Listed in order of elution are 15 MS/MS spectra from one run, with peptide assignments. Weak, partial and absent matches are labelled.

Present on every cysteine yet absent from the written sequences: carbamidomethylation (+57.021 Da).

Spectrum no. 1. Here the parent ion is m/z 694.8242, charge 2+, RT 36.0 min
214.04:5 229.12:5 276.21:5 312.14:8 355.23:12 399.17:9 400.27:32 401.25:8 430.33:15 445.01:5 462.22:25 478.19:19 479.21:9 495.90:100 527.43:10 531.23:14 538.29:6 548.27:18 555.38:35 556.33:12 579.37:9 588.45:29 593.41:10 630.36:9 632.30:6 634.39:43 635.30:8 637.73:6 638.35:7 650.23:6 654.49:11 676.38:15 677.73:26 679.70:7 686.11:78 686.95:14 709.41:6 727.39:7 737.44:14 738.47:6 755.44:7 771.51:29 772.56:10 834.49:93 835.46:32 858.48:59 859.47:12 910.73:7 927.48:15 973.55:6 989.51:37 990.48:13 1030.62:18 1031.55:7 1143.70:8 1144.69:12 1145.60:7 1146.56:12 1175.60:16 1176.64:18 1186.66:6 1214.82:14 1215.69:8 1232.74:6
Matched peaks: 214.04 -> b2, 276.21 -> y2, 400.27 -> b3, 401.25 -> b3 M+1, 462.22 -> y4, 531.23 -> b4, 579.37 -> y10-H2O^2, 588.45 -> y10^2, 634.39 -> y6, 635.30 -> y6 M+1, 686.11 -> prec-H2O^2, 727.39 -> a6, 737.44 -> b6-H2O, 755.44 -> b6, 771.51 -> y7, 772.56 -> y7 M+1, 858.48 -> y8, 859.47 -> y8 M+1, 927.48 -> b8, 989.51 -> y9, 990.48 -> y9 M+1, 1175.60 -> y10, 1186.66 -> a11
Candidate sequences:
#1 NVWMSHGDSVTR (99%)
Explained intensity: 43%
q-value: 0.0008
Cleavage: one end was not made by the enzyme

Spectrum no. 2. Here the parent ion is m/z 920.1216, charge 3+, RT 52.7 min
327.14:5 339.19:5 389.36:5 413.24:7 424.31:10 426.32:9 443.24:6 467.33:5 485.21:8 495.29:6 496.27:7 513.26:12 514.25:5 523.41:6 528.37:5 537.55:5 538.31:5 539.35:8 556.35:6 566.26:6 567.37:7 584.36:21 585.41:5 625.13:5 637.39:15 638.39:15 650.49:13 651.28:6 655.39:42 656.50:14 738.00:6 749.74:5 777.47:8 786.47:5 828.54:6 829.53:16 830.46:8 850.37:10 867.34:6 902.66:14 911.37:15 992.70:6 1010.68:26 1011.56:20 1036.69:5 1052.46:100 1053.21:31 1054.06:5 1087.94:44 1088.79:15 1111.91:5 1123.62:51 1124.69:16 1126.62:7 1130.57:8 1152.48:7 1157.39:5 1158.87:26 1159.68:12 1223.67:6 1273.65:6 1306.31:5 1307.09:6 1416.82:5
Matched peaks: 424.31 -> b4-H2O, 495.29 -> b5-H2O, 496.27 -> b5-NH3, 513.26 -> b5, 514.25 -> b5 M+1, 566.26 -> b6-H2O, 567.37 -> b6-NH3, 584.36 -> b6, 585.41 -> b6 M+1, 637.39 -> b7-H2O, 655.39 -> b7, 656.50 -> b7 M+1, 777.47 -> y6-H2O, 902.66 -> y16-H2O^2, 911.37 -> y16^2, 1052.46 -> y19^2, 1087.94 -> y20^2, 1123.62 -> y21^2, 1158.87 -> y22^2, 1273.65 -> y24^2
Candidate sequences:
#1 LVTQAAAPGQMVAVDSEHSAFAQ(deam)CLR (70%)
#2 LVTQAAAPGQ(deam)MVAVDSEHSAFAQCLR (10%)
The site of the modification is ambiguous.

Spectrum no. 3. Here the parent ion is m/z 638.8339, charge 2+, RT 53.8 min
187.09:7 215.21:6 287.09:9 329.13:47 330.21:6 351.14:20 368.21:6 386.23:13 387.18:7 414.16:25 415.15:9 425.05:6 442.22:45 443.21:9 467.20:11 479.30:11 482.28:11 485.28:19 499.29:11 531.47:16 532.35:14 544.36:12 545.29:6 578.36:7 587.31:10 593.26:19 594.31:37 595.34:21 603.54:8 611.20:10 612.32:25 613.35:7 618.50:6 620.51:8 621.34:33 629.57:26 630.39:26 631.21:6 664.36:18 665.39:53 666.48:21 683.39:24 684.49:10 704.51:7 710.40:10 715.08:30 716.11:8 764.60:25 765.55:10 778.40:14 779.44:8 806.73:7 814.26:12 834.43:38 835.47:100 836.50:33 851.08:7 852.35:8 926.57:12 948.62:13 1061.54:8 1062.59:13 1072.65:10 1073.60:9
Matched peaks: 215.21 -> b2, 329.13 -> b3, 351.14 -> y3, 414.16 -> a4, 442.22 -> b4, 443.21 -> b4 M+1, 479.30 -> y4, 482.28 -> b5-NH3, 499.29 -> b5, 594.31 -> y5, 612.32 -> b6, 613.35 -> b6 M+1, 665.39 -> y6, 666.48 -> y6 M+1, 683.39 -> b7, 684.49 -> b7 M+1, 778.40 -> y7, 779.44 -> y7 M+1, 835.47 -> y8, 836.50 -> y8 M+1, 926.57 -> b9, 948.62 -> y9, 1062.59 -> y10
Candidate sequences:
#1 DVNIGLAN(deam)QFGK (70%)
#2 DVNIGLANQ(deam)FGK (25%)
The site of the modification is ambiguous.

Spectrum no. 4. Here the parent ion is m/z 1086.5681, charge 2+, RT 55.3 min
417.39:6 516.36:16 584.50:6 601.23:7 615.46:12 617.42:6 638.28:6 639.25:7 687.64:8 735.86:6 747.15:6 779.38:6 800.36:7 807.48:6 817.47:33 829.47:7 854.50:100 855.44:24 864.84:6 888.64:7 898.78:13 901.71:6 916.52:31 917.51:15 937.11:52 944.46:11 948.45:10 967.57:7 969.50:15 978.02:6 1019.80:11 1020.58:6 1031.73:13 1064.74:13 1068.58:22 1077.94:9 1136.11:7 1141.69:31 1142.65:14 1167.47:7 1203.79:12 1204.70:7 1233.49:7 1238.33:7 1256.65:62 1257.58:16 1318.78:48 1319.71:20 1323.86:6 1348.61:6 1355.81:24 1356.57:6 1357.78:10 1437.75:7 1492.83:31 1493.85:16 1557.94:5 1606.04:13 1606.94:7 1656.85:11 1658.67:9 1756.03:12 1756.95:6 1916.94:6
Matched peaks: 417.39 -> y4, 516.36 -> y5, 615.46 -> y6, 747.15 -> y15^2, 817.47 -> b8, 854.50 -> y9, 855.44 -> y9 M+1, 888.64 -> a9, 898.78 -> b9-H2O, 901.71 -> y18^2, 916.52 -> b9, 917.51 -> b9 M+1, 937.11 -> y19^2, 969.50 -> y10, 1031.73 -> b10, 1077.94 -> prec-H2O^2, 1141.69 -> y12, 1142.65 -> y12 M+1, 1203.79 -> b12, 1204.70 -> b12 M+1, 1256.65 -> y13, 1257.58 -> y13 M+1, 1318.78 -> b13, 1319.71 -> b13 M+1, 1355.81 -> y14, 1492.83 -> y15, 1493.85 -> y15 M+1, 1557.94 -> b16, 1606.04 -> y16, 1606.94 -> y16 M+1, 1656.85 -> b17, 1756.03 -> b18, 1756.95 -> b18 M+1
Candidate sequences:
#1 AIDAPVIHVN(deam)GDDPAAVVQAAK (98%)
Explained intensity: 74%
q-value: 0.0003

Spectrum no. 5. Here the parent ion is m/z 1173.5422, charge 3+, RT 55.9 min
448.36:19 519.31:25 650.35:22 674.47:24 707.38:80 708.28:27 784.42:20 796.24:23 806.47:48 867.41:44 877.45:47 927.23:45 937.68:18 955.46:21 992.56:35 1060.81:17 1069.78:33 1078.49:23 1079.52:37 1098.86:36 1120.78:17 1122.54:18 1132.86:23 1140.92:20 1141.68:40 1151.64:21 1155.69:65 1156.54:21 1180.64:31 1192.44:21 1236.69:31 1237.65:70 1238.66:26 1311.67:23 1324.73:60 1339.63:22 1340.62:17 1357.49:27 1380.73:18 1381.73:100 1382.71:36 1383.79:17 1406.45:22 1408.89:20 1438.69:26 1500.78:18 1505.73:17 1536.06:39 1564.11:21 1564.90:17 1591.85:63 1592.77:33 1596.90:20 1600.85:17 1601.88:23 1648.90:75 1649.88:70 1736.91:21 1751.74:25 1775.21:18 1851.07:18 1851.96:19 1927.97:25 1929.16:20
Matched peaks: 448.36 -> y4, 519.31 -> y5, 650.35 -> y6, 707.38 -> y7, 708.28 -> y7 M+1, 784.42 -> b14^2, 806.47 -> y8, 877.45 -> y9, 927.23 -> b17-H2O^2, 955.46 -> b18-H2O^2, 992.56 -> y10, 1060.81 -> b20-H2O^2, 1069.78 -> b20^2, 1079.52 -> y11, 1132.86 -> b22-H2O^2, 1141.68 -> b22^2, 1180.64 -> y12, 1192.44 -> b11, 1237.65 -> y13, 1238.66 -> y13 M+1, 1311.67 -> a12, 1324.73 -> y14, 1339.63 -> b12, 1357.49 -> b27^2, 1381.73 -> y15, 1382.71 -> y15 M+1, 1438.69 -> b13, 1500.78 -> b30^2, 1536.06 -> b31^2, 1564.11 -> y31^2, 1591.85 -> y17, 1592.77 -> y17 M+1, 1601.88 -> b32^2, 1648.90 -> y18, 1649.88 -> y18 M+1, 1851.07 -> y20, 1851.96 -> y20 M+1, 1927.97 -> b18, 1929.16 -> b18 M+1
Candidate sequences:
#1 TPGHPEYGHTDFVETTTGPLGSGTSN(deam)AVGMAMAAR (98%)
Explained intensity: 70%
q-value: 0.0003

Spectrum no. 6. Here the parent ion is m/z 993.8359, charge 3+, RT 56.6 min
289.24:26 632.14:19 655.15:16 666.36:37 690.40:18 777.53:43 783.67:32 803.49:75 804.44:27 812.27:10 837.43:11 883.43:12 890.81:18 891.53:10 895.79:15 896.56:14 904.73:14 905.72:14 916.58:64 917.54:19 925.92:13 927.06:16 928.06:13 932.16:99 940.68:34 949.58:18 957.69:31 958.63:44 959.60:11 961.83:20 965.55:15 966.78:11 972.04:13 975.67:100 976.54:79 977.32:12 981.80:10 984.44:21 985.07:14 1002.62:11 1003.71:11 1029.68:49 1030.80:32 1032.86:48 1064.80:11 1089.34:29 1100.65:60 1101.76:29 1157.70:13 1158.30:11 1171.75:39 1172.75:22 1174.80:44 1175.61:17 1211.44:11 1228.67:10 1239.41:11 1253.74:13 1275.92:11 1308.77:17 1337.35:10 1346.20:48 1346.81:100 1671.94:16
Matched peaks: 289.24 -> y2, 655.15 -> y11^2, 666.36 -> y5, 783.67 -> y21^3, 803.49 -> y6, 804.44 -> y6 M+1, 916.58 -> y7, 917.54 -> y7 M+1, 940.68 -> b19^2, 1002.62 -> b10, 1029.68 -> y8, 1030.80 -> y8 M+1, 1032.86 -> b21^2, 1089.34 -> b22^2, 1100.65 -> y9, 1101.76 -> y9 M+1, 1157.70 -> b23^2, 1171.75 -> y10, 1172.75 -> y10 M+1, 1174.80 -> y21^2, 1228.67 -> b12, 1239.41 -> b24^2, 1275.92 -> y23^2, 1308.77 -> y11, 1337.35 -> b26-H2O^2, 1346.20 -> b26^2, 1671.94 -> b17
Candidate sequences:
#1 ADSGVSN(deam)LTRPEAISATHAALLHYVDNR (85%)
Explained intensity: 48%
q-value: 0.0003

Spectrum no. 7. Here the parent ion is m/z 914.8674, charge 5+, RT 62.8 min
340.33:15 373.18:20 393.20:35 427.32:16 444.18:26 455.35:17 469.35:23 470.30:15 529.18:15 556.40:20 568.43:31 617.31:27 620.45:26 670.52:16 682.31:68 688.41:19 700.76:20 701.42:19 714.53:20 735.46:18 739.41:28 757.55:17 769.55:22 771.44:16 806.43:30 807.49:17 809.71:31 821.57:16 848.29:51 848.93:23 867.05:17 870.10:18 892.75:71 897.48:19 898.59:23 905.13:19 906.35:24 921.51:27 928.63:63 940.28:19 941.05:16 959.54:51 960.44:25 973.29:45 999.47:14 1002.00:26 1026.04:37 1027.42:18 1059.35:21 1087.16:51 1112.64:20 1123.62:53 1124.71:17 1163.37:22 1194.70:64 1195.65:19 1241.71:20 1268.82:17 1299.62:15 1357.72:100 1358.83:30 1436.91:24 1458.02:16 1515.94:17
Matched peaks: 340.33 -> b3, 444.18 -> y4, 469.35 -> b4, 568.43 -> b5, 682.31 -> y6 or b6, 769.55 -> b7, 905.13 -> y16^2, 1163.37 -> y31^3, 1299.62 -> b11, 1458.02 -> y26^2
Candidate sequences:
#1 IIIEVNSWQSEDLEGMHDVYQGFALPPN(deam)RKPIPITHPGDR (45%)
#2 IIIEVNSWQSEDLEGMHDVYQGFALPPNRKPIPITHPGDR as its M+1 isotope (40%)
The extra dalton could be deamidation or an isotope peak.

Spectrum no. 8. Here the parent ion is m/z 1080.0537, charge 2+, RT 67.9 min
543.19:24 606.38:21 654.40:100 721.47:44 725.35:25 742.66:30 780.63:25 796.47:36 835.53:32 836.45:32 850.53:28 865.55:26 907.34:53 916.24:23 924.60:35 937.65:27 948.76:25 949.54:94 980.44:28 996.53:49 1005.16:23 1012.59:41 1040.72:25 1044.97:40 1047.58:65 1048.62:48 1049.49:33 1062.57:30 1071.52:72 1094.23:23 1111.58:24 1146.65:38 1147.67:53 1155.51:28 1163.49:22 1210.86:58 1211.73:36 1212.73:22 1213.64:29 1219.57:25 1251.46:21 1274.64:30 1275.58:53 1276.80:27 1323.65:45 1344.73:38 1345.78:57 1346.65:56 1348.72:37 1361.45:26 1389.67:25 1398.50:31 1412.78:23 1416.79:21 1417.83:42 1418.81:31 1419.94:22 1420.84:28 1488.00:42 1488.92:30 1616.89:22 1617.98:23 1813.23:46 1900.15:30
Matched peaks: 606.38 -> y5, 654.40 -> b6-NH3, 721.47 -> y6, 725.35 -> b7-NH3, 742.66 -> b7, 796.47 -> b8-NH3, 836.45 -> y7, 907.34 -> y18^2, 924.60 -> b10-NH3, 949.54 -> y8, 1012.59 -> b11, 1048.62 -> y9, 1049.49 -> y9 M+1, 1071.52 -> prec-H2O^2, 1111.58 -> b12, 1147.67 -> y10, 1210.86 -> b13, 1211.73 -> b13 M+1, 1275.58 -> y12, 1417.83 -> y14, 1418.81 -> y14 M+1, 1420.84 -> b15-H2O
Candidate sequences:
#1 QFAPQVAAAGAVVIDN(deam)SSAWR (95%)
Explained intensity: 43%
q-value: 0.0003

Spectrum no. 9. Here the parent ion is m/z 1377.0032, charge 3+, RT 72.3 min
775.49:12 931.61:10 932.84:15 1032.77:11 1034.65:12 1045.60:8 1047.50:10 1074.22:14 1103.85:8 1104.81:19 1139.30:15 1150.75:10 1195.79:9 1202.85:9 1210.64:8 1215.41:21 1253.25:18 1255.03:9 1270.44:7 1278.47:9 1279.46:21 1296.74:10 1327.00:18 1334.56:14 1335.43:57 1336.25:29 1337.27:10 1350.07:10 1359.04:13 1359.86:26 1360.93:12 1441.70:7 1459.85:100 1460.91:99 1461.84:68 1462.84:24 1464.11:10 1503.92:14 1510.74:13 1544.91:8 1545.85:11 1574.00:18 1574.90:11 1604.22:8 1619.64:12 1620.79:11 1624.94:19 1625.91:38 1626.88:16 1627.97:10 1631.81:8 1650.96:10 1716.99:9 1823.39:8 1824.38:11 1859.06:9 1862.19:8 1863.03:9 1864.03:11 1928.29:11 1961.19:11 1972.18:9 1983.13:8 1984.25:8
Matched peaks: 775.49 -> y7, 931.61 -> b9, 1032.77 -> y10, 1202.85 -> y12, 1296.74 -> b12, 1335.43 -> b25^2, 1441.70 -> y14-H2O, 1459.85 -> y14, 1460.91 -> y14 M+1, 1464.11 -> b27^2, 1510.74 -> b14, 1625.91 -> b15, 1626.88 -> b15 M+1
Candidate sequences:
#1 VSHQTALHGFAFN(deam)VDPDTAGFDNIIPCGIADADVTTLAR as its M+1 isotope (60%)
#2 VSHQTALHGFAFNVDPDTAGFDN(deam)IIPCGIADADVTTLAR as its M+1 isotope (20%)

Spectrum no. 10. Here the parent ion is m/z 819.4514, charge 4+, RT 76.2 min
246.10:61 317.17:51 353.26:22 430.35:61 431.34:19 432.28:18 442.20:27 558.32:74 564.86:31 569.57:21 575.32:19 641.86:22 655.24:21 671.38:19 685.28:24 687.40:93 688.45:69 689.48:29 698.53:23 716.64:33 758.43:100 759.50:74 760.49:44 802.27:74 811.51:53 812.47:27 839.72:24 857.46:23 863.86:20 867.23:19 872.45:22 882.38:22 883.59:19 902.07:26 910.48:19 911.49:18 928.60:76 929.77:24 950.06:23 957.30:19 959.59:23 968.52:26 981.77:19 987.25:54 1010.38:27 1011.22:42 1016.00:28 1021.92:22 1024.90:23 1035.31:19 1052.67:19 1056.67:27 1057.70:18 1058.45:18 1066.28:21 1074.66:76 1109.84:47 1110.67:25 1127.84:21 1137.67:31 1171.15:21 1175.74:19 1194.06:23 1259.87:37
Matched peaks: 246.10 -> y2, 317.17 -> y3, 430.35 -> y4, 431.34 -> y4 M+1, 558.32 -> y5, 687.40 -> y6, 758.43 -> y7, 811.51 -> b14^2, 910.48 -> y9-H2O, 928.60 -> y9, 929.77 -> y9 M+1, 959.59 -> b17-H2O^2, 968.52 -> b17^2, 1052.67 -> b9, 1056.67 -> y10, 1057.70 -> y10 M+1, 1074.66 -> b19^2
Candidate sequences:
#1 QIQLN(deam)ILEVKNPETDAQLVAQGIAEQLAAR (35%)
#2 Q(deam)IQLNILEVKNPETDAQLVAQGIAEQLAAR (20%)
#3 QIQ(deam)LNILEVKNPETDAQLVAQGIAEQLAAR (15%)
#4 QIQLNILEVKN(deam)PETDAQLVAQGIAEQLAAR (5%)
The site of the modification is ambiguous.

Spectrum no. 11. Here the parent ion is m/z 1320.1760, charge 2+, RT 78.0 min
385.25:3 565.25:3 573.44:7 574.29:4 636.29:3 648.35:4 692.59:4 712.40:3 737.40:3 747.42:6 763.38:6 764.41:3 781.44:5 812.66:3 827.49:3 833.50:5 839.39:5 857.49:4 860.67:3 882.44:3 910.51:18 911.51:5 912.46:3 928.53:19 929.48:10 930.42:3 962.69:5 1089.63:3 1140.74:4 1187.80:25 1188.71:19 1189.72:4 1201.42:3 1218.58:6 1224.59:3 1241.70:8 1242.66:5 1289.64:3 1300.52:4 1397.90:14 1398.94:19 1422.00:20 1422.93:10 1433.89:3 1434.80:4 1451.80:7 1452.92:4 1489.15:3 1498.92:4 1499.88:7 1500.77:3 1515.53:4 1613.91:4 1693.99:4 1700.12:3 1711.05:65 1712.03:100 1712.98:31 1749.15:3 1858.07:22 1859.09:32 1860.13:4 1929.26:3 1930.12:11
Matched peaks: 385.25 -> y3, 573.44 -> y5, 692.59 -> b7-H2O, 763.38 -> b8-H2O, 764.41 -> b8-H2O M+1, 781.44 -> b8, 833.50 -> y7, 910.51 -> b9-H2O, 928.53 -> b9, 929.48 -> b9 M+1, 962.69 -> y8, 1140.74 -> b11, 1187.80 -> y11, 1188.71 -> y11 M+1, 1241.70 -> b12, 1242.66 -> b12 M+1, 1397.90 -> y13, 1433.89 -> b14-H2O, 1434.80 -> b14-NH3, 1451.80 -> b14, 1452.92 -> b14 M+1, 1498.92 -> y14, 1613.91 -> y15, 1693.99 -> y16-NH3, 1711.05 -> y16, 1858.07 -> y17
Candidate sequences:
#1 FAAGVYTAFPDTPLPGAEFIGMPLR as its M+1 isotope (99%)
Explained intensity: 45%
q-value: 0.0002

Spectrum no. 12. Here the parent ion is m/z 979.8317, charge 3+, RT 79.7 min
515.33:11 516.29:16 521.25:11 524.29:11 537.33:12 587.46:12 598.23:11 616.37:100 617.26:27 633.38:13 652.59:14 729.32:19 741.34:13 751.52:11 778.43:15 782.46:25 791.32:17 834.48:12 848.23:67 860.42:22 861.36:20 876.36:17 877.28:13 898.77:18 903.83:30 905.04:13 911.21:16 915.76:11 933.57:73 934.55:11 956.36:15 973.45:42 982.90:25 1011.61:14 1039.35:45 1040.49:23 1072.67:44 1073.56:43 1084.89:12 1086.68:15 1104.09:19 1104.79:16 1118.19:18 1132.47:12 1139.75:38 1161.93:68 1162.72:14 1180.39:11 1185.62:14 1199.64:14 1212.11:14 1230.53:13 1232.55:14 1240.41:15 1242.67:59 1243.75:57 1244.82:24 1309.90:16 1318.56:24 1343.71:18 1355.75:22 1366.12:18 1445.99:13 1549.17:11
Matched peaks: no ion series assigned
Candidate sequences: unidentified

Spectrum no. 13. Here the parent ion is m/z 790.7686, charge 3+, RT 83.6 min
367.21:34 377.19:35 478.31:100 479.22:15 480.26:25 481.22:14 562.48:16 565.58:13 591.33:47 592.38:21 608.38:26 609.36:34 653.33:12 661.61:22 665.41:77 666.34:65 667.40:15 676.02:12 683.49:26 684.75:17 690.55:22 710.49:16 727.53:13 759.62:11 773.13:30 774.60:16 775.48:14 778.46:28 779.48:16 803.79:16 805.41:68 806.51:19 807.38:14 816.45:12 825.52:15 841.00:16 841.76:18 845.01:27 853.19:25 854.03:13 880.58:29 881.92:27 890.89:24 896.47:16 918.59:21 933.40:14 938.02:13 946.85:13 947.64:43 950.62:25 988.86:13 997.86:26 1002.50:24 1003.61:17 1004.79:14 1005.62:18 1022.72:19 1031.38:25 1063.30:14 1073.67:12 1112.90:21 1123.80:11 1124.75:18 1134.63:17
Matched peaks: 367.21 -> y3, 480.26 -> y4, 591.33 -> y5-H2O, 592.38 -> y5-H2O M+1, 609.36 -> y5, 666.34 -> y6, 667.40 -> y6 M+1, 710.49 -> b16^2, 853.19 -> b19^2, 880.58 -> y8, 896.47 -> y20^2, 1002.50 -> b22^2 or y22^2, 1112.90 -> b24^2
Candidate sequences:
#1 MHVIVVGAGLAGSGVAATLGQ(deam)LGYK (85%)
Explained intensity: 25%
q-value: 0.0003

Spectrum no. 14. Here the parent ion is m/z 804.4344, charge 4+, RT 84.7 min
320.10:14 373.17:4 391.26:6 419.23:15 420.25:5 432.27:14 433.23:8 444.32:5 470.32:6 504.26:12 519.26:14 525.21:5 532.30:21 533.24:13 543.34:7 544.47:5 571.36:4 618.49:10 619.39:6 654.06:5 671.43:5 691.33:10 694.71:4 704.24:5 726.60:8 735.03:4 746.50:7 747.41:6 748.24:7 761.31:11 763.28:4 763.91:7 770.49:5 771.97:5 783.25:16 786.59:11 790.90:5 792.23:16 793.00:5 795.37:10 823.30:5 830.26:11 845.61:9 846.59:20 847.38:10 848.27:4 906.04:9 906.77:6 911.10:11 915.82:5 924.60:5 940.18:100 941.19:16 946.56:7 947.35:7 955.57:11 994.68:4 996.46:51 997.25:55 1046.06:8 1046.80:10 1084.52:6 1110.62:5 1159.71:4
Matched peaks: no ion series assigned
Candidate sequences: not identified

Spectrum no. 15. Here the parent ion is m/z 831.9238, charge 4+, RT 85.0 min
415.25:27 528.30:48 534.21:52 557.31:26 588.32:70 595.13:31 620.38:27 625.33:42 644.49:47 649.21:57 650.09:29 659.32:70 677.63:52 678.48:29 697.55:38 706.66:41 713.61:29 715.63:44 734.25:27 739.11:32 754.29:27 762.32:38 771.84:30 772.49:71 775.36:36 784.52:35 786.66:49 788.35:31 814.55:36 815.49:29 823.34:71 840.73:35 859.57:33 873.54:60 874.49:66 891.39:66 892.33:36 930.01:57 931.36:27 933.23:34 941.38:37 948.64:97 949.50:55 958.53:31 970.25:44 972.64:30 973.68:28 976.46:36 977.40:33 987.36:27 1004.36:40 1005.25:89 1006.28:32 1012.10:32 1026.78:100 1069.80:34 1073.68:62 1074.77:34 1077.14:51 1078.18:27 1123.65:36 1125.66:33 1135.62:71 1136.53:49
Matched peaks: 625.33 -> y5, 739.11 -> b12^2, 772.49 -> y6, 873.54 -> y7, 970.25 -> b16^2, 972.64 -> y8, 1073.68 -> y9, 1074.77 -> y9 M+1, 1077.14 -> b18^2
Candidate sequences:
#1 RVETYVIDR(cit)DDLELYGVDVTVTFAEHLR (30%)

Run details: The origin of the sample is Cutibacterium granulosum DSM 20700. Enzyme used for proteolysis: trypsin. Acquisition details: instrument Orbitrap Fusion Lumos, fragmentation CID. Expect fragment mass errors of up to 0.5 m/z.